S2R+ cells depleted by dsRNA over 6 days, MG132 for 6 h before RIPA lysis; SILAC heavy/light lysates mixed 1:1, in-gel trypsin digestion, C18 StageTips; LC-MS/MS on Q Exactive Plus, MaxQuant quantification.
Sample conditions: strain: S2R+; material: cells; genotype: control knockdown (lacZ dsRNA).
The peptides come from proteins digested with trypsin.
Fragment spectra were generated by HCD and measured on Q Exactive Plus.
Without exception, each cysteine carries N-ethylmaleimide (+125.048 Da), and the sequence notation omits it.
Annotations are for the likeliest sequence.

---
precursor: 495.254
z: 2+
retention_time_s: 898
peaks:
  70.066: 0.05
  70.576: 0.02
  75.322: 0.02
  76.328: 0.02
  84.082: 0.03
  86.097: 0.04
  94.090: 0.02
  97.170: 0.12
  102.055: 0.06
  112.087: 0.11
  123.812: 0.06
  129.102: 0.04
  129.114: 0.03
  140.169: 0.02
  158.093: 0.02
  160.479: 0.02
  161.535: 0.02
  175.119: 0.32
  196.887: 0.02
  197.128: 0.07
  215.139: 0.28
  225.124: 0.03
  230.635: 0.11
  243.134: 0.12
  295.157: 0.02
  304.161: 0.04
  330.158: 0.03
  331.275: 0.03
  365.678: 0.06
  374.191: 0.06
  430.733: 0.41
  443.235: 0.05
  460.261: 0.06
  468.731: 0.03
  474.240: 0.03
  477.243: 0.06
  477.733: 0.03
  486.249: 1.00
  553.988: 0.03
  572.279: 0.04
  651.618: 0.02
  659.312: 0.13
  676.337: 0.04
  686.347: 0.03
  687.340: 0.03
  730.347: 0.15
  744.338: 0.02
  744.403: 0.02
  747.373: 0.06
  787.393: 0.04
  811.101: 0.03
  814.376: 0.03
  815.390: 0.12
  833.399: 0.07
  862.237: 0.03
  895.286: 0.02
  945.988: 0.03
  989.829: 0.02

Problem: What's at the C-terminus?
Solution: Arginine, written R.

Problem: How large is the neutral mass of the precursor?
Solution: Evaluating 2 × (m/z − 1.00728) gives 988.493 Da.

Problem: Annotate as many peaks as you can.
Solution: 175.119 (y(1)); 304.161 (y(2)); 460.261 (y(3)); 295.157 (y(4)++); 676.337 (y(5)); 747.373 (y(6)); 374.191 (y(6)++); 430.733 (y(7)++); 243.134 (b(2)); 686.347 (b(6)); 815.390 (b(7)); 158.093 (y(1)-NH3); 443.235 (y(3)-NH3); 572.279 (y(4)-NH3); 659.312 (y(5)-NH3); 330.158 (y(5)-NH3++); 730.347 (y(6)-NH3); 365.678 (y(6)-NH3++); 225.124 (b(2)-H2O); 102.055 (a(1)); 215.139 (a(2)); 787.393 (a(7)); 486.249 (precursor-H2O++); 86.097 (immonium L/I); 112.087 (immonium R-NH3); 129.114 (immonium R)

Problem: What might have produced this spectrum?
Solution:
* ELASERER 99%

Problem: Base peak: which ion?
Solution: That peak, m/z 486.249, is precursor-H2O++: the whole peptide after loss of water.